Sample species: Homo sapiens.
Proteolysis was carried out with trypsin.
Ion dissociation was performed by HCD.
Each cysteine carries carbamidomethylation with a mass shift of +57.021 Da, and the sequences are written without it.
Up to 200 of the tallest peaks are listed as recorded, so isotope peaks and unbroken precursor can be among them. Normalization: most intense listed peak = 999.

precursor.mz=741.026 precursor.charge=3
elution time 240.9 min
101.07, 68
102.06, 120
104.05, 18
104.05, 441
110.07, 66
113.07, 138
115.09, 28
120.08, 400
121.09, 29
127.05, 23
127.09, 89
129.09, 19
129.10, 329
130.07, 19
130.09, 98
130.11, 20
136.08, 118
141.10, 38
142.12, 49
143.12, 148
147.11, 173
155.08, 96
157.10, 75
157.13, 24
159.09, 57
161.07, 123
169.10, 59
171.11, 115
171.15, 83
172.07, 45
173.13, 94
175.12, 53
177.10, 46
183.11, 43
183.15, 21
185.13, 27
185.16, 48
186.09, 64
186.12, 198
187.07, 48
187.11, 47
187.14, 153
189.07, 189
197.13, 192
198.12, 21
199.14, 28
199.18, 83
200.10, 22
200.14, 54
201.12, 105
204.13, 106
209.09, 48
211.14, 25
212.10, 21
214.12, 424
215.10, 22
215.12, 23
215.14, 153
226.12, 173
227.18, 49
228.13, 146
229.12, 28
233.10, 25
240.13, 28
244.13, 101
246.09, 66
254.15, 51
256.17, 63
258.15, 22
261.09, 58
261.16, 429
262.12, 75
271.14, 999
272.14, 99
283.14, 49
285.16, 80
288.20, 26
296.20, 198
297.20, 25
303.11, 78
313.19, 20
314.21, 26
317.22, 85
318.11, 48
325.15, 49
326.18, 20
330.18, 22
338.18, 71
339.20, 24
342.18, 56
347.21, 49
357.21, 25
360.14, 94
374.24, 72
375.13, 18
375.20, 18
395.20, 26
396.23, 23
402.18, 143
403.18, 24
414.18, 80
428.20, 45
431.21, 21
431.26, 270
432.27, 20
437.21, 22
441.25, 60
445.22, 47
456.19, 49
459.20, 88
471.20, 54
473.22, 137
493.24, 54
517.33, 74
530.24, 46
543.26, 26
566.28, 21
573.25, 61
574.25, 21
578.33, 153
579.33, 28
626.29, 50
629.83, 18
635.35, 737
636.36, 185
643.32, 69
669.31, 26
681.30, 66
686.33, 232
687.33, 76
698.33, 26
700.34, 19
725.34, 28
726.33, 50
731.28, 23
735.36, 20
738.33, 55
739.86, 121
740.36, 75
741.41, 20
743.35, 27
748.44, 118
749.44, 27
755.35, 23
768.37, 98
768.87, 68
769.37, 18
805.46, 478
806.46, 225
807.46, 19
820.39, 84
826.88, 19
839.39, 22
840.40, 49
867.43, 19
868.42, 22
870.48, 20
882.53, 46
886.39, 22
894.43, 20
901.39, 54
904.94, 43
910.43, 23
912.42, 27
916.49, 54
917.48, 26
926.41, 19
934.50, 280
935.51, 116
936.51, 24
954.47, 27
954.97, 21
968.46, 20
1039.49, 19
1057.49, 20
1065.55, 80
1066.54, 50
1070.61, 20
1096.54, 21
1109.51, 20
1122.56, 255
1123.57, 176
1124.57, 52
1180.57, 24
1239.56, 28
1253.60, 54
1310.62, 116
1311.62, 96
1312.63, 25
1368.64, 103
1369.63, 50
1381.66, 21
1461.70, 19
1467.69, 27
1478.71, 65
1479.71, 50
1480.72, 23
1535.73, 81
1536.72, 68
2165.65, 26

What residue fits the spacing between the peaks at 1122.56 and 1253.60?
Here the gap is 131.04, a match for methionine (M) with its residue mass of 131.04.

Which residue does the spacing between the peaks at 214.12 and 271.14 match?
The peaks are 57.02 apart, matching glycine (G) with residue mass 57.02.

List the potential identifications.
- [+43.0058]-GIGMGNIGPAGMGMEGIGFGINK	0.99

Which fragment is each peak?
immonium E at 102.06; immonium M at 104.05; immonium F at 120.08; immonium F M+1 at 121.09; internal GP-CO at 127.09; y_1-H2O at 129.10; y_1-NH3 at 130.09; y_1-H2O M+1 at 130.11; internal PA-CO at 141.10; internal IG-CO at 143.12; y_1 at 147.11; internal GP at 155.08; internal GM-CO at 161.07; internal PA at 169.10; internal IG at 171.11; internal GN at 172.07; a_2 at 186.12; internal EG at 187.07; internal GM at 189.07; internal NI-CO at 200.14; b_2 at 214.12; b_2 M+1 at 215.12; internal GPA at 226.12; internal NI at 228.13; internal ME-CO at 233.10; y_2-NH3 at 244.13; internal GMG at 246.09; internal ME at 261.09; y_2 at 261.16; internal GFG at 262.12; b_3 at 271.14; b_3 M+1 at 272.14; internal GPAG at 283.14; internal GNI at 285.16; internal MGN at 303.11; internal GME at 318.11; internal IGPA at 339.20; internal GNIG at 342.18; y_3-NH3 at 357.21; internal GMGN at 360.14; y_3 at 374.24; internal GMEG at 375.13; internal GIGF at 375.20; b_4 at 402.18; b_4 M+1 at 403.18; internal PAGMG at 414.18; a_5 at 431.21; y_4 at 431.26; y_4 M+1 at 432.27; b_5 at 459.20; b_6 at 573.25; b_6 M+1 at 574.25; y_5 at 578.33; y_5 M+1 at 579.33; y_6 at 635.35; y_6 M+1 at 636.36; b_7-NH3 at 669.31; b_7 at 686.33; b_7 M+1 at 687.33; b_8-H2O at 725.34; b_8-NH3 at 726.33; b_8 at 743.35; y_7 at 748.44; y_7 M+1 at 749.44; y_16^2+ at 768.37; y_16^2+ M+1 at 768.87; y_16^2+ M+2 at 769.37; y_8 at 805.46; y_8 M+1 at 806.46; y_8 M+2 at 807.46; b_9 at 840.40; b_10-NH3 at 894.43; y_9-H2O at 916.49; y_9 at 934.50; y_9 M+1 at 935.51; y_9 M+2 at 936.51; b_11 at 968.46; y_10 at 1065.55; y_11 at 1122.56; y_11 M+1 at 1123.57; y_11 M+2 at 1124.57; y_12 at 1253.60; y_13 at 1310.62; y_14 at 1381.66; y_15-NH3 at 1461.70; y_15 at 1478.71; y_15 M+1 at 1479.71; y_15 M+2 at 1480.72; y_16 at 1535.73

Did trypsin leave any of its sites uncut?
Missed cleavages: none.

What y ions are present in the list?
y1, y2, y3, y4, y5, y6, y7, y8, y9, y10, y11, y12, y13, y14, y15 and y16.